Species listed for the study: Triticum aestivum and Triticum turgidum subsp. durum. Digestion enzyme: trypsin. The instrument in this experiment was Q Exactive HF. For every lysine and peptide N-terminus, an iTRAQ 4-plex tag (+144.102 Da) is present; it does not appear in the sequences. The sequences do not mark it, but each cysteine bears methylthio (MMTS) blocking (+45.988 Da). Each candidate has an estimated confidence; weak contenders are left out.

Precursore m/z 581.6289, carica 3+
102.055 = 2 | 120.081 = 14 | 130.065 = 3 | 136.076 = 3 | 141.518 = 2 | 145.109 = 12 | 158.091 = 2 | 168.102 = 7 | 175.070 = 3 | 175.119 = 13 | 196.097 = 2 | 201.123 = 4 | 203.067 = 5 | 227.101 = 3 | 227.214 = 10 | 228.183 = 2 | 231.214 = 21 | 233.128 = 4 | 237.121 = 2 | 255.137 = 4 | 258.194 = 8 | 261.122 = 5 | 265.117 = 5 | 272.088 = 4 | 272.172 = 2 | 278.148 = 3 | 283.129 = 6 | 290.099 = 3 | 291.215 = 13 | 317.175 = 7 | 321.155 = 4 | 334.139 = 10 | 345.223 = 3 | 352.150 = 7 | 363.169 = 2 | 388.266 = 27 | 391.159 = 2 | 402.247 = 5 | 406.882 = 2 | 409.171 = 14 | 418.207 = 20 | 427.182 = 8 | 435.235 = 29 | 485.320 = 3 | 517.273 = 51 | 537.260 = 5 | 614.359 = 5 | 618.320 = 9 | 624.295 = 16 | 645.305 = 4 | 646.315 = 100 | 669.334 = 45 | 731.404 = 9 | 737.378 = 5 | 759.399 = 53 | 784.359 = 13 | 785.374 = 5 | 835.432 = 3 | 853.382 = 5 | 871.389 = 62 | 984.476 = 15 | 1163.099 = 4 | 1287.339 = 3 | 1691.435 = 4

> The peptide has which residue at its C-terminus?
The residue is arginine (R).

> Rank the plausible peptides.
LSGDELLSDSFPYR
Chance of being right: 0.99
Alternatives: none found

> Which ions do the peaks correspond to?
ion	m/z
imm. E	102.055
imm. F	120.081
imm. Y	136.076
tag ion	145.109
y1-NH3	158.091
int(SD-CO)	175.070
y1	175.119
int(LS)	201.123
int(SD)	203.067
int(PY-CO)	233.128
b1	258.194
int(PY)	261.122
int(SDS-H2O)	272.088
int(SDS)	290.099
y2-NH3	321.155
b2	345.223
b3	402.247
y3-NH3	418.207
y3	435.235
b4	517.273
a5	618.320
b5	646.315
y5	669.334
a6	731.404
b6	759.399
y6	784.359
y7-H2O	853.382
y7	871.389
y8	984.476

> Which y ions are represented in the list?
y1, y3, y5, y6, y7 and y8.

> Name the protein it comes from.
Translationally-controlled tumor protein homolog (TCTP, Q8LRM8, Triticum aestivum), residues 8 to 21 (shared; other genes: 4).

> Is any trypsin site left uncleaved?
No missed cleavages.

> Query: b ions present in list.
b1, b2, b3, b4, b5 and b6.